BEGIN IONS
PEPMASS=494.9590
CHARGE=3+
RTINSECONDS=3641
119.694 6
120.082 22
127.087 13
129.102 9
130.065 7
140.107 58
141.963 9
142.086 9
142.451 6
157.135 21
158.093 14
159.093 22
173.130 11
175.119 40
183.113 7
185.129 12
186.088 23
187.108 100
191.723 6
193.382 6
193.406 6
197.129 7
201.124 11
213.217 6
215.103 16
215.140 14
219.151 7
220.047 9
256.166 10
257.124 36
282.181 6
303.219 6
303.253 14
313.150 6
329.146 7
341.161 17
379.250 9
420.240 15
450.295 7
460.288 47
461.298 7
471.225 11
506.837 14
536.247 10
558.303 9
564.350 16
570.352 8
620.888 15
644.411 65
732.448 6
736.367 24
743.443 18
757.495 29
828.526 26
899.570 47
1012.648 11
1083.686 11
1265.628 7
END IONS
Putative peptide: DVNAAIAAIK(prop)TK(prop)R
ID confidence: good
Competing matches: none
PTMs: propionylation on K10 and propionylation on K12
Molecular formula: C65H115N19O20
Calculated mass: 1481.8566 Da
Precursor mass error: -0.9 ppm
Bonds covered: 10 of 12
Species: Homo sapiens
Neutral mass: 1481.855 Da
Stretches of unproven order: D1-V2, T11-K12
Peak identities: 175.119 y1, 460.288 y3, 644.411 y4, 757.495 y5, 379.250 y5^2, 828.526 y6, 899.570 y7, 450.295 y7^2, 1012.648 y8, 506.837 y8^2, 1083.686 y9, 215.103 b2, 329.146 b3, 471.225 b5, 158.093 y1-NH3, 187.108 a2, 157.135 internal-AI-CO, 185.129 internal-AI, 186.088 internal-NA, 256.166 internal-AAI, 257.124 internal-NAA

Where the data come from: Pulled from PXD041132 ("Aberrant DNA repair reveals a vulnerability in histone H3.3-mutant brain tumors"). Sample source (organism): Homo sapiens. Recorded for this sample: strain: U2OS; material: cells (histone gel bands from total extract). The proteins underwent trypsin digestion. Note that the data were acquired on Q Exactive HF with HCD fragmentation.